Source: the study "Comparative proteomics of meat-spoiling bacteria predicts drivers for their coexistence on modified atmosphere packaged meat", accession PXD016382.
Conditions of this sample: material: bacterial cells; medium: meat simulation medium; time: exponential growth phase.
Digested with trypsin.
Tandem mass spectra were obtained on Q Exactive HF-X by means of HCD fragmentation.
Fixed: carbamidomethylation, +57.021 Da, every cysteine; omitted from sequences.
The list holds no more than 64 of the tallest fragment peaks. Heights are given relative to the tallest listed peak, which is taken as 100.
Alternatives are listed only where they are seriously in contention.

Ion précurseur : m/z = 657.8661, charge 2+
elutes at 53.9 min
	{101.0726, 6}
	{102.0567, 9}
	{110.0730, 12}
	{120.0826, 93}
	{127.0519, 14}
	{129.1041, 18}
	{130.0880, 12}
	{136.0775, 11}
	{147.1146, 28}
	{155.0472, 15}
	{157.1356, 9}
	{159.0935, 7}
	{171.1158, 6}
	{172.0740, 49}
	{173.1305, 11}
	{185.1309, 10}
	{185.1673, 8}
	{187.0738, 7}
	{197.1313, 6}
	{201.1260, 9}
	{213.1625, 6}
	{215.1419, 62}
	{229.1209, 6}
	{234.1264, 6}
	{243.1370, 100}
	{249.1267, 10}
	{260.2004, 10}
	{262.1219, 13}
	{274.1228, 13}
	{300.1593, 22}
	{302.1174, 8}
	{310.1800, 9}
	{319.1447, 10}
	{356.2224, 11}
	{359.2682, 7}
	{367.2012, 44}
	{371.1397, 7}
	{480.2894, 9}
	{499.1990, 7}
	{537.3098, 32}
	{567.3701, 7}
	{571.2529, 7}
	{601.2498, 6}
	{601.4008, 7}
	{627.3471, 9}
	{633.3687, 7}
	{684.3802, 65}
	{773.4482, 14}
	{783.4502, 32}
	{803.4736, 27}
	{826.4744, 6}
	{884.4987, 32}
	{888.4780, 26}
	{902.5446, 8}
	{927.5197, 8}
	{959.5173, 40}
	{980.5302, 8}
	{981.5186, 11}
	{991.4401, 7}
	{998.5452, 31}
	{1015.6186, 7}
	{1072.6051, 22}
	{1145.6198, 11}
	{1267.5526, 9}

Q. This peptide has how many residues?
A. 12 residues long.

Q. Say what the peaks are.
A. 147.1146 = y1 +K | 260.2004 = y2 +L | 359.2682 = y3 +V | 601.4008 = y5 +LE | 773.4482 = y7 +GD | 888.4780 = y8 +D | 959.5173 = y9 +A | 1072.6051 = y10 +I | 243.1370 = b2 +LE | 356.2224 = b3 +I | 129.1041 = y1-H2O | 130.0880 = y1-NH3 | 215.1419 = a2 | 300.1593 = IAD internal | 102.0567 = E immonium

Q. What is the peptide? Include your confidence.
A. LEIADGDLEVLK, very likely, 90%
Likely also present: GNFNTVFGIGYK (2+, m/z 658.85): 172.0740 = b2 | 310.1800 = y2 | 319.1447 = b3 | 367.2012 = y3 | 480.2894 = y4 | 537.3098 = y5 | 684.3802 = y6 | 783.4502 = y7 | 884.4987 = y8 | 998.5452 = y9 | 1145.6198 = y10